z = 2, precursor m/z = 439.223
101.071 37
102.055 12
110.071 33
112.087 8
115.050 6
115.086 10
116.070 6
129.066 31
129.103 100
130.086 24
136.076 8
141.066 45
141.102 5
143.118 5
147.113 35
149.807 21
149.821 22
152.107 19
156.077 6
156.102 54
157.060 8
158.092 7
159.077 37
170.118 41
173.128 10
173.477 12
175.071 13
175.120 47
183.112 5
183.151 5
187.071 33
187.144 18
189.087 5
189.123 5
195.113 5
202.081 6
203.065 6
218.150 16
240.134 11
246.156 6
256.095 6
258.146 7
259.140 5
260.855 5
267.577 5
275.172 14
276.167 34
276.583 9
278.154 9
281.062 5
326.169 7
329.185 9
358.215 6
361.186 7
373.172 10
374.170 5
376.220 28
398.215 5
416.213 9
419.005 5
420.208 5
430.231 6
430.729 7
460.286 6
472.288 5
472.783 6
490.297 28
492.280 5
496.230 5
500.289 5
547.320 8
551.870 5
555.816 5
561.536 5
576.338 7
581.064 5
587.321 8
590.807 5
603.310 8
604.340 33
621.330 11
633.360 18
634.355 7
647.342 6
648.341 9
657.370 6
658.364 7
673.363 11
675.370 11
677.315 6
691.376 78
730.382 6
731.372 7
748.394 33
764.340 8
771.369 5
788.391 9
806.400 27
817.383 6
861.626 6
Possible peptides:
* ADSNK[+86.0368]TR [90%]
Theoretical neutral mass: 876.4301 Da
Share of listed intensity explained: 28%
Measured neutral mass: 876.431 Da
Peak annotations: y5 (691.376), y1 (175.120), a2 (159.077), y2 (276.167), b2 (187.071), y4 (604.340), y3 (490.297), y6 (806.400), y5-H2O (673.363), internal SNK[+86.0368] (416.213), y6-H2O (788.391), imm(R-NH3) (112.087), y4-NH3 (587.321), y1-NH3 (158.092), internal NK[+86.0368]T (430.231), b3-H2O (256.095), y3-H2O (472.288), y2-NH3 (259.140)

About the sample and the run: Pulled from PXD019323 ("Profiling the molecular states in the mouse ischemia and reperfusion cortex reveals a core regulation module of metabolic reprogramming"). Sample species: Mus musculus. Proteolytic enzyme: trypsin. Acquisition: HCD on Q Exactive Plus.